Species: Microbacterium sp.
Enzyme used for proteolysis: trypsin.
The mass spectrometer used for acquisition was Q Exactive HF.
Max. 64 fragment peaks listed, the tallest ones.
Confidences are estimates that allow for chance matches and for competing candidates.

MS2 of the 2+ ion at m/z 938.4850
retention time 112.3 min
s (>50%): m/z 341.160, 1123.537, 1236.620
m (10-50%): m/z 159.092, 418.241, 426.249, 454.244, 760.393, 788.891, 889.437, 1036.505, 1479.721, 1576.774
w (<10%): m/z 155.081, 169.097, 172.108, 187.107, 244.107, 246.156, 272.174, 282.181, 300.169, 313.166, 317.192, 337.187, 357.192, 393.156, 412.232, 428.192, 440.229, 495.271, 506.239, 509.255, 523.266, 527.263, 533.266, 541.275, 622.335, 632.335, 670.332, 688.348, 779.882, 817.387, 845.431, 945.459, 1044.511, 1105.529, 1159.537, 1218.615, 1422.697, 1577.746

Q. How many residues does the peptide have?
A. 17 residues.

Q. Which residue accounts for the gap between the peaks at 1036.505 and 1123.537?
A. For a gap of 87.032, the match is serine (S), with residue mass 87.032.

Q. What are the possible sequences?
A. VSIPGWISFEQVDTAAR
Conf.: firm

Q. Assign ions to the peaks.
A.
y2 +AR 246.156
y3 +A 317.192
y4 +T 418.241
y5 +D 533.266
y6 +V 632.335
y7 +Q 760.393
y8 +E 889.437
y9 +F 1036.505
y10 +S 1123.537
y11 +I 1236.620
y12 +W 1422.697
y13 +G 1479.721
y14 +P 1576.774
y14(2+) 788.891
y15(2+) +I 845.431
b2 +VS 187.107
y3-NH3 300.169
y10-H2O 1105.529
y11-H2O 1218.615
y14-H2O(2+) 779.882
b2-H2O 169.097
b3-H2O 282.181
b6-H2O 622.335
int. PG 155.081
int. GW 244.107
int. PGW 341.160
int. GWI 357.192
int. IPGW 454.244
int. PGWIS 541.275
int. PGWISF 688.348
imm W 159.092

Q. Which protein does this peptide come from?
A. HU family DNA-binding protein (NMQ05_17290, A0ACD4B633, Microbacterium maritypicum), residues 47 to 63.